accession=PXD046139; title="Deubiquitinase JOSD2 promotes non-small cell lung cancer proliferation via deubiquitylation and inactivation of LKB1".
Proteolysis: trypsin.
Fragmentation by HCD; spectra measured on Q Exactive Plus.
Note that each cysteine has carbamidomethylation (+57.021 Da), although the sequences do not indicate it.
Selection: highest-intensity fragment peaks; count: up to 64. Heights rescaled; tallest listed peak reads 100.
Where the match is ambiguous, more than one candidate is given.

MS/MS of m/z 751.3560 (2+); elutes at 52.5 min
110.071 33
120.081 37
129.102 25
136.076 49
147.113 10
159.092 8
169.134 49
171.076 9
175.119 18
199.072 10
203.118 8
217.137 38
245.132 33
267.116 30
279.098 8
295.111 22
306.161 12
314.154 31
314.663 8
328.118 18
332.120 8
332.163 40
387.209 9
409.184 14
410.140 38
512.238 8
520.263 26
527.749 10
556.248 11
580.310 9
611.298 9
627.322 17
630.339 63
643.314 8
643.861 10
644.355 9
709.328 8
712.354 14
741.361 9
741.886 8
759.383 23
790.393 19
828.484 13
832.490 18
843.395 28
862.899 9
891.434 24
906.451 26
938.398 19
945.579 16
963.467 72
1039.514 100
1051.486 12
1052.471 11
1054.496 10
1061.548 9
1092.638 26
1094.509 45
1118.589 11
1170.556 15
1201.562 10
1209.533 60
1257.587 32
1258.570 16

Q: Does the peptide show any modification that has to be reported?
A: No modifications to list.

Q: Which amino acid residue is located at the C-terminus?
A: Lysine, i.e. K.

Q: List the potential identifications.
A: LMSMPVMTVDYSK
Estimated probability: 99%

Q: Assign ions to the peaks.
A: y1-H2O at 129.102 | Imm-Y at 136.076 | y1 at 147.113 | a2 at 217.137 | b2 at 245.132 | b3-H2O at 314.154 | b3 at 332.163 | y4 at 512.238 | y9^2+ at 520.263 | y5 at 611.298 | internal PVMTVD at 643.314 | y6 at 712.354 | y7 at 843.395 | y9 at 1039.514 | y10 at 1170.556 | y11 at 1257.587